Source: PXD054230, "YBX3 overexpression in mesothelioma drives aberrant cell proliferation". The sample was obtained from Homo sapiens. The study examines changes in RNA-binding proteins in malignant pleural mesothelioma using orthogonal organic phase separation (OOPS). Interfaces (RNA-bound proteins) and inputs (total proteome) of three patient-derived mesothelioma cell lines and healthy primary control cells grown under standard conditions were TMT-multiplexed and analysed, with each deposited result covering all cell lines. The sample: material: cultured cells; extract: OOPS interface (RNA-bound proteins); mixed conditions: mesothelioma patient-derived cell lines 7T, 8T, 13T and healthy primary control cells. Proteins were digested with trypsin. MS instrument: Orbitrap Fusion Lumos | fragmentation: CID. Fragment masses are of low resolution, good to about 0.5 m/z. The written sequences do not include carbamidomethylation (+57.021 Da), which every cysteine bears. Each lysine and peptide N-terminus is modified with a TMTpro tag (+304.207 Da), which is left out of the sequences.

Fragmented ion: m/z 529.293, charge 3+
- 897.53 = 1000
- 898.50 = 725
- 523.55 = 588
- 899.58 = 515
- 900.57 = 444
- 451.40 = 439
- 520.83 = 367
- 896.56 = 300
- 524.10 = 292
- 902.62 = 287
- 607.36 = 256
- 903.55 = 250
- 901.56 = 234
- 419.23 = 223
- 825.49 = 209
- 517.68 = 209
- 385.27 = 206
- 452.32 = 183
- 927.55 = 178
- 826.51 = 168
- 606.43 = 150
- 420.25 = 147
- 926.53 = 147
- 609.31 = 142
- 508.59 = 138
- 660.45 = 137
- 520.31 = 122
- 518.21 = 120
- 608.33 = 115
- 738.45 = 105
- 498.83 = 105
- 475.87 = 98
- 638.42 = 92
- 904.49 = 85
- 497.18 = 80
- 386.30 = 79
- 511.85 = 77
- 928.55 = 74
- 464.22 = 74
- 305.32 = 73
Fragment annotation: 305.32 = y5++; 385.27 = y3; 419.23 = b1; 464.22 = y8++; 523.55 = precursor-H2O+++; 609.31 = y5; 660.45 = b3; 738.45 = y6; 825.49 = y7; 926.53 = y8
Candidate: NIQTSESHPLR
Confidence: very strong, 98%
Elemental formula: C61[13C]7H113N19[15N]2O22; Matched intensity: 21%; Backbone bonds with an ion: 6 of 10; From protein: Receptor-type tyrosine-protein phosphatase eta (PTPRJ, Q12913); Protein positions: 1186-1196; Taxon: Homo sapiens